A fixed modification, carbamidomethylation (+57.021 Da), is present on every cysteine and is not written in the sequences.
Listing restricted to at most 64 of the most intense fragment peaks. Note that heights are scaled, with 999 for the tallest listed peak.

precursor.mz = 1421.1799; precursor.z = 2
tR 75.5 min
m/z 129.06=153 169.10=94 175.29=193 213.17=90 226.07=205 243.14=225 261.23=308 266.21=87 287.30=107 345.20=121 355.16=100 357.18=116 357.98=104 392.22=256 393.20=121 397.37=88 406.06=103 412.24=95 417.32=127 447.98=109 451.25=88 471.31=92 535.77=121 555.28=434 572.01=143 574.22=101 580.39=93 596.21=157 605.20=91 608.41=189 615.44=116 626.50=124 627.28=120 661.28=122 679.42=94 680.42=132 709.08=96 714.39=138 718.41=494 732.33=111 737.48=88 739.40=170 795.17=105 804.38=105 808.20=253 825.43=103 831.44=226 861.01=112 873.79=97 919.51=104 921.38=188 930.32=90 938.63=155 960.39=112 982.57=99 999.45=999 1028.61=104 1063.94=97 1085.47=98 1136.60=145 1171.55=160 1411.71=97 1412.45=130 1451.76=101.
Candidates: {"VINQNQQLM[Oxidation]DDLGANATPAIYYMNK": "99%"}
PTMs: oxidation on M9
Elemental formula: C122H193N33O41S2
Precursor error: -0.7 ppm
Explained intensity: 45%
Cleavages seen: 11 of 24
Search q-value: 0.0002
Precursor neutral mass: 2840.345 Da
Assigned peaks:
261.23 → y2
392.22 → y3
555.28 → y4
718.41 → y5
831.44 → y6
999.45 → y8
1171.55 → y10
213.17 → b2
825.43 → b7
938.63 → b8
1085.47 → b9
129.06 → y1-H2O
243.14 → y2-H2O
982.57 → y8-NH3
679.42 → b6-H2O
680.42 → b6-NH3
921.38 → b8-NH3
1411.71 → b12-NH3
1412.45 → prec-H2O++

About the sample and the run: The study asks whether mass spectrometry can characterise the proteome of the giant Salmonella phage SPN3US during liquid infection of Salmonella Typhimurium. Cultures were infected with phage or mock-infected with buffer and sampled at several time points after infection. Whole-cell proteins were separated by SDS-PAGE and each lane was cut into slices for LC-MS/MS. The proteins were cleaved with trypsin. The instrument used was Orbitrap Fusion Lumos. Fragment tolerance: 0.5 m/z.